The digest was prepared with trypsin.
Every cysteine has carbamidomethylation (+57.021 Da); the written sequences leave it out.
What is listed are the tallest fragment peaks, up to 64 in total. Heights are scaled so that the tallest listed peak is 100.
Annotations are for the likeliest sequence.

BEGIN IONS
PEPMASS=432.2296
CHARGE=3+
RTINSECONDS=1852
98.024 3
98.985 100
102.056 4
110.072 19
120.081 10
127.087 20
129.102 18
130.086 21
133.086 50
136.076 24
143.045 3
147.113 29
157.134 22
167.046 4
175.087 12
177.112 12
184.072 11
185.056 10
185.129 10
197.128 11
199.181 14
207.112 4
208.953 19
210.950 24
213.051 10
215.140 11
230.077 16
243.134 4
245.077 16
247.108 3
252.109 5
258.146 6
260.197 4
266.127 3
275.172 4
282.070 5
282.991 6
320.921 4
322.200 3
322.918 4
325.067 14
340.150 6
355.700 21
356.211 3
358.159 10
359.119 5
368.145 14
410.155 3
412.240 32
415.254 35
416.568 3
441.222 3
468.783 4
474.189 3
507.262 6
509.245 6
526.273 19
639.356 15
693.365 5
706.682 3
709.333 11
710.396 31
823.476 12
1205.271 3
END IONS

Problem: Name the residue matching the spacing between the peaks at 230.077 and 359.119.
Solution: The gap comes to 129.042. The residue that fits is glutamate (E), residue mass 129.043.

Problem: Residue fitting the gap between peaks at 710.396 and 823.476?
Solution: The two peaks differ by 113.080; this matches leucine or isoleucine (L/I), residue mass 113.084.

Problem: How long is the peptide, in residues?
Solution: Peptide length = 11 residues.

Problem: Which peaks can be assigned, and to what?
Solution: Imm-E (102.06), Imm-H (110.07), y1-18 (129.10), y1-17 (130.09), y1 (147.11), b2-17 (213.05), b2 (230.08), y2-17 (258.15), y2 (275.17), internal-DEI-18 (340.15), y6^2 (355.70), internal-DEI (358.16), b3 (359.12), y7^2 (412.24), y8^2 (468.78), y4-17 (509.25), y4 (526.27), y5 (639.36), y6-17 (693.37), y6 (710.40), y7 (823.48)

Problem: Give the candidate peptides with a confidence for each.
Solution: NDEILAINHQK
Match probability: 99%